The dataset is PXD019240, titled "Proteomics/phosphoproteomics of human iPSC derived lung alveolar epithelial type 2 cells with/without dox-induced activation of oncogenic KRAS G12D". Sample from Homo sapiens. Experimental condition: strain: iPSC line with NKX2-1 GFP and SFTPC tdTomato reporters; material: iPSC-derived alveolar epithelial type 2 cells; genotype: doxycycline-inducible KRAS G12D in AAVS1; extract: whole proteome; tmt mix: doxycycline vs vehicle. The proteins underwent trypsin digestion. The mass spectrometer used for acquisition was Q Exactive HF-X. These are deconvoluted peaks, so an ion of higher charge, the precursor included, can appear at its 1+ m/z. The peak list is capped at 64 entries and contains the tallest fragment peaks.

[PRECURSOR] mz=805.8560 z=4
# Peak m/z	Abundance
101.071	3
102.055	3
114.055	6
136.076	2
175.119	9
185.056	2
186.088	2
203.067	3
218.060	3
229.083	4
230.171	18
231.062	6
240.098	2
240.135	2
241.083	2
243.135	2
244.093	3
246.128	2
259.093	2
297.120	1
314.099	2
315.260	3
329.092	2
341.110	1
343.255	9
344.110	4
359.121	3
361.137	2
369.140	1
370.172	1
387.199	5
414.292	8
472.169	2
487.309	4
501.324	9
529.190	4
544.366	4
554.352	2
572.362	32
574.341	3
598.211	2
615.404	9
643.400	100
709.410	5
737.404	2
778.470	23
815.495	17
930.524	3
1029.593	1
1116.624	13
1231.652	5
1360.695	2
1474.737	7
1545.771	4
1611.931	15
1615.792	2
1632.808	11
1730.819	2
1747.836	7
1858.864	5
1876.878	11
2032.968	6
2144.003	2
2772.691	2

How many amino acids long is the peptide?
Its length is 27 residues.

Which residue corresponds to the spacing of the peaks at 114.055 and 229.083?
Subtraction gives 115.028, which matches the residue mass of aspartate (D) (115.027).

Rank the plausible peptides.
[Acetyl]-ADDQGC[Carbamidomethyl]IEEQGVEDSANEDSVDAK[TMT6plex]PDR
Match probability: 99%

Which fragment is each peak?
101.071 → immonium Q
102.055 → immonium E
114.055 → b(1)
175.119 → y(1)
229.083 → b(2)
230.171 → whole tag
344.110 → b(3)
359.121 → internal DDQ
370.172 → y(3)-NH3
387.199 → y(3)
472.169 → b(4)
529.190 → b(5)
643.400 → internal VDAK[TMT6plex]
815.495 → y(5)
930.524 → y(6)
1029.593 → y(7)
1116.624 → y(8)
1231.652 → y(9)
1360.695 → y(10)
1474.737 → y(11)
1545.771 → y(12)
1615.792 → y(13)-NH3
1632.808 → y(13)
1730.819 → y(14)-NH3
1747.836 → y(14)
1858.864 → y(15)-H2O
1876.878 → y(15)
2032.968 → y(17)
2144.003 → y(18)-NH3